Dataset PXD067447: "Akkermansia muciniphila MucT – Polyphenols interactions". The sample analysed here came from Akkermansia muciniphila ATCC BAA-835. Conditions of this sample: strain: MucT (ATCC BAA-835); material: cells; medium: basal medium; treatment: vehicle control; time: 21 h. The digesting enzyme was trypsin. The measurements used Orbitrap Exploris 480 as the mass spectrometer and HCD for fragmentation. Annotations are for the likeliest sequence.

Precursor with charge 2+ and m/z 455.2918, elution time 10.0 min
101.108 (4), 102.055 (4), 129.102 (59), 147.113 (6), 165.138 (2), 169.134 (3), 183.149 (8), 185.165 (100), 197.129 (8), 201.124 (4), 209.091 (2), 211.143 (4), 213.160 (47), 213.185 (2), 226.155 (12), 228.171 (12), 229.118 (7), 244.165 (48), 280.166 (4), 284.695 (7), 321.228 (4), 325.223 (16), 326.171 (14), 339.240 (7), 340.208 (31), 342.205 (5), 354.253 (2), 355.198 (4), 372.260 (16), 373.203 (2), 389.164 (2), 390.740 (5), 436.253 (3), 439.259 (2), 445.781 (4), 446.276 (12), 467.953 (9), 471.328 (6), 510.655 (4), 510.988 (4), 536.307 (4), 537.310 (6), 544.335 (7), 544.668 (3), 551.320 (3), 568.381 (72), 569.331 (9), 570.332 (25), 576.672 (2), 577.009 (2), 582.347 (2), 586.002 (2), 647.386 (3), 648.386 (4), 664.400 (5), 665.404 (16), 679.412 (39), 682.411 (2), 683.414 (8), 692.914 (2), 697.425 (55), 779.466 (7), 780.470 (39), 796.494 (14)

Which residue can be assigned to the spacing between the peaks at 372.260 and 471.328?
The gap equals 99.068 and corresponds to valine (V), which has a residue mass of 99.068.

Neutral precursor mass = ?
908.569 Da, found by subtracting 1.00728 from the m/z and multiplying the difference by 2.

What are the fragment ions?
101.11 Imm-K, 102.06 Imm-E, 129.10 y1-H2O, 147.11 y1, 169.13 PV-CO internal, 185.17 a2, 197.13 PV internal, 201.12 VE-CO internal, 213.16 b2, 228.17 VK internal, 229.12 VE internal, 244.17 y2, 284.70 y5++, 325.22 PVK internal, 326.17 VEP internal, 340.21 y6-H2O++, 342.21 b3, 354.25 y3-H2O, 372.26 y3, 439.26 b4, 471.33 y4, 568.38 y5, 679.41 y6-H2O, 697.43 y6, 779.47 y7-NH3, 796.49 y7

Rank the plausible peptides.
LVEPVKPK (prob. 99%)
Apparently also in the isolation window: KPLPVEPK, 2+, precursor 454.28. Ions: 226.16 b2, 339.24 b3, 569.33 y5, 664.40 b6, 682.41 y6